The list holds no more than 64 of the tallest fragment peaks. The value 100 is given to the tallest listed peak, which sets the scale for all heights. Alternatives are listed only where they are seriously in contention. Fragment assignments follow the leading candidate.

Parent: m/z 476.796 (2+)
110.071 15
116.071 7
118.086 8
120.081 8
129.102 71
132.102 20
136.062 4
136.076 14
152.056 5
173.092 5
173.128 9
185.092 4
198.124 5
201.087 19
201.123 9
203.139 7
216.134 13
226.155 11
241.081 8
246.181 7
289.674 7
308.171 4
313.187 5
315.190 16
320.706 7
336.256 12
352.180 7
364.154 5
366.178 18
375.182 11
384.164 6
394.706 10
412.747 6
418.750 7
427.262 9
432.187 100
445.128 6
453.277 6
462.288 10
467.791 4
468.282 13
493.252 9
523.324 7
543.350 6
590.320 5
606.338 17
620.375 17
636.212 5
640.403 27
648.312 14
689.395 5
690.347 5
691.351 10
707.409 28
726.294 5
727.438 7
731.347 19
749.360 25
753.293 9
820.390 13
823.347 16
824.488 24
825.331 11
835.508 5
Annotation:
y1 +V	118.086
y2 +K	246.181
y5 +PLS	543.350
y6 +P	640.403
y6 2+	320.706
y7 +S	727.438
y8 +P	824.488
y8 2+	412.747
b2 +KP	226.155
b3 +S	313.187
b6 +PPL	620.375
b7 +S	707.409
b8 +K	835.508
b7-H2O	689.395
precursor-H2O 2+	467.791
precursor-NH3 2+	468.282
internal PPLSK	523.324
Match: KPSPPLSKV
Estimated probability: 99%
Elemental formula: C44H77N11O12 | Monoisotopic mass: 951.5753 Da | Matched intensity: 24% | Bonds covered: 7 of 8 | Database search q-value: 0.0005 | Source protein: Calmin (CLMN, Q96JQ2) | Organism: Homo sapiens

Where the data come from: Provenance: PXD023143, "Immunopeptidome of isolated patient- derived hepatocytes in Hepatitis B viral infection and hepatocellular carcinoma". Origin (species): Homo sapiens. Prep note: protease digestion skipped. How were the spectra acquired? On Orbitrap Fusion Lumos, using HCD.